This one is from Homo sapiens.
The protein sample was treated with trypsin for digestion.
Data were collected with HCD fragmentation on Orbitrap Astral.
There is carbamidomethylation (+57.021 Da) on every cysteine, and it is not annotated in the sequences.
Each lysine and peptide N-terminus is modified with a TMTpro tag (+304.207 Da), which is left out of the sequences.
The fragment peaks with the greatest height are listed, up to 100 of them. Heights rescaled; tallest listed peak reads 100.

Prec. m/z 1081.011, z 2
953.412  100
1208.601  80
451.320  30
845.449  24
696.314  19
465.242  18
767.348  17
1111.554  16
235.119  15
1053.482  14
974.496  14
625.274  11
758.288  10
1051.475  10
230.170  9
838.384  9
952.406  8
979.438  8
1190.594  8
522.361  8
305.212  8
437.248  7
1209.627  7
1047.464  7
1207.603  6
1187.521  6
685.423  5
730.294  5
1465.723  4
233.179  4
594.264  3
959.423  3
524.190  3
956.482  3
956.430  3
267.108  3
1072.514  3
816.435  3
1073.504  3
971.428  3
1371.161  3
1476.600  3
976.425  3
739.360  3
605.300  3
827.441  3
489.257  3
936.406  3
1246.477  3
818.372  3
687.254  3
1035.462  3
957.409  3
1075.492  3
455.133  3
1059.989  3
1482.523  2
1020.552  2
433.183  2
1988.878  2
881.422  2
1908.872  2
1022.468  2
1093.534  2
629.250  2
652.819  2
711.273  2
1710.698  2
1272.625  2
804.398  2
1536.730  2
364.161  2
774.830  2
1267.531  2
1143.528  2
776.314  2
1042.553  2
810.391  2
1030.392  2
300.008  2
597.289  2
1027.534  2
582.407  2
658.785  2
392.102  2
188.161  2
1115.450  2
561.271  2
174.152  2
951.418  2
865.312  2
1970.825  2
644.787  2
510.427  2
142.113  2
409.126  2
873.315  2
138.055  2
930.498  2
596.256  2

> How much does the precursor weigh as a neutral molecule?
That works out to 2160.007 Da: (m/z − 1.00728) × 2.

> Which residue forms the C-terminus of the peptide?
That is lysine (K).

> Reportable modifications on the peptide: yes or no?
No, nothing to report.

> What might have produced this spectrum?
CCAAADPHECYAK 0.99

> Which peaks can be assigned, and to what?
235.119 PH internal
267.108 HE internal
305.212 whole tag
364.161 PHE internal
437.248 a1+
451.320 y1+
465.242 b1+
522.361 y2+
524.190 PHEC internal
594.264 b8++
597.289 a2+
625.274 b2+
658.785 b9++
685.423 y3+
687.254 PHECY internal
696.314 b3+
758.288 PHECYA internal
767.348 b4+
810.391 a5+
827.441 y4-H2O+
838.384 b5+
845.449 y4+
953.412 b6+
956.482 y5-H2O+
974.496 y5+
1093.534 y6-H2O+
1111.554 y6+
1187.521 b8+
1190.594 y7-H2O+
1208.601 y7+
1465.723 y10+
1476.600 b10+
1536.730 y11+
1710.698 b12+

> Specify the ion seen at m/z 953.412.
That peak, m/z 953.412, is b6+: the first 6 residues (CCAAAD), charge 1+.

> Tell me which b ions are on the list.
b1, b2, b3, b4, b5, b6, b8, b9, b10 and b12.

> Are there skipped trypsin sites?
The peptide contains none.

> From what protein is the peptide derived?
Albumin (ALB, P02768), residues 384 to 396.